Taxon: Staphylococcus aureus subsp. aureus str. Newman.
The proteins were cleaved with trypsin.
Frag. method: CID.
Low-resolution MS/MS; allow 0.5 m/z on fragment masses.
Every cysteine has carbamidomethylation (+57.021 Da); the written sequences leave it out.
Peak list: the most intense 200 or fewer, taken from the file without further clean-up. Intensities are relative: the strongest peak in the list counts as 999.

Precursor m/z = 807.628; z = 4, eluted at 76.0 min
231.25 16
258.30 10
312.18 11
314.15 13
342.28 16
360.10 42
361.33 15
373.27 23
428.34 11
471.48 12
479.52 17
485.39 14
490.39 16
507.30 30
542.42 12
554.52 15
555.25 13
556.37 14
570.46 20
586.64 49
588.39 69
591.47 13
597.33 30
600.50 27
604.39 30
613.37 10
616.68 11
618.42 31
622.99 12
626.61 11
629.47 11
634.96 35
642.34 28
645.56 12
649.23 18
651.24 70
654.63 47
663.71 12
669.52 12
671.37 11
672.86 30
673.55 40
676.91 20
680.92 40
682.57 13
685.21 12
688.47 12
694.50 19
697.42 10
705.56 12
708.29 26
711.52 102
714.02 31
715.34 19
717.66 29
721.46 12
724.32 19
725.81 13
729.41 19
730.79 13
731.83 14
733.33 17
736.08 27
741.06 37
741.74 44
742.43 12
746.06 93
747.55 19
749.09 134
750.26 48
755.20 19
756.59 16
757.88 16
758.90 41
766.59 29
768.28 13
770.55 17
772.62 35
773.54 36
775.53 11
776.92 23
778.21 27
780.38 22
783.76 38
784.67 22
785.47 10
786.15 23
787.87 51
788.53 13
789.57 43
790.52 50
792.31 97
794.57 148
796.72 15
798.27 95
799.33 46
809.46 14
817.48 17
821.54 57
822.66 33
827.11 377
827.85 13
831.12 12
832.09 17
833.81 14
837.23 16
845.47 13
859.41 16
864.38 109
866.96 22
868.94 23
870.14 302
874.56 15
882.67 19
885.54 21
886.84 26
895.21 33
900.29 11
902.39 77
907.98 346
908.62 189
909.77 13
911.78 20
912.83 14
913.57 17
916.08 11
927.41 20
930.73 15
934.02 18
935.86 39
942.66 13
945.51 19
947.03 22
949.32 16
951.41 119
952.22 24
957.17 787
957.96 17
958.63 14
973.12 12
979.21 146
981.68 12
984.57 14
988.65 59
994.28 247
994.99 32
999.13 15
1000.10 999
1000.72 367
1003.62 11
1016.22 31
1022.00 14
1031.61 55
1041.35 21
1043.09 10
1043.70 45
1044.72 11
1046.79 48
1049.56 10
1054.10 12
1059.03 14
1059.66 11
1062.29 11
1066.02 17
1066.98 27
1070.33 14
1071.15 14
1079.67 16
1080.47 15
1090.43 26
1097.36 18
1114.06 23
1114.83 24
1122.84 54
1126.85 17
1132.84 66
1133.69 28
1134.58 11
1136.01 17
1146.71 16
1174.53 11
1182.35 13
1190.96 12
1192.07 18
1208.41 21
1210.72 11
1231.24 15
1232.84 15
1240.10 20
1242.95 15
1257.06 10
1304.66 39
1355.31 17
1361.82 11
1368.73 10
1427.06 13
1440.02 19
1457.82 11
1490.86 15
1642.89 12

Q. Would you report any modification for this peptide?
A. Affirmative: oxidation on M8.

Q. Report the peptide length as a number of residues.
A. A total of 28 residues.

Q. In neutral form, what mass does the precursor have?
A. 3226.483 Da, calculated as (m/z − 1.00728) × 4.

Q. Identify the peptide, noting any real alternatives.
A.
1) TEEFNESM(ox)INDIKEGDKVTGEVQQVEDK | very high

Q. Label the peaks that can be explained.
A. 618.42 y5 | 1031.61 y9 | 766.59 y14^2+ | 895.21 y16^2+ | 1122.84 y20^2+ | 749.09 y20^3+ | 827.11 y22^3+ | 870.14 y23^3+ | 907.98 y24^3+ | 957.17 y25^3+ | 1000.10 y26^3+ | 360.10 b3 | 507.30 b4 | 373.27 y3-H2O | 604.39 b5-NH3 | 711.52 y19^3+ or b12-H2O^2+ | 951.41 y17^2+ or y25-NH3^3+ | 994.28 y26-H2O^3+ or y26-NH3^3+

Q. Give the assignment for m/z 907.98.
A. The m/z 907.98 peak is y24^3+, meaning the last 24 residues (NESMINDIKEGDKVTGEVQQVEDK), charge 3+.

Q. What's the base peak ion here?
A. m/z 1000.10 represents y26^3+, namely the last 26 residues (EFNESMINDIKEGDKVTGEVQQVEDK), charge 3+.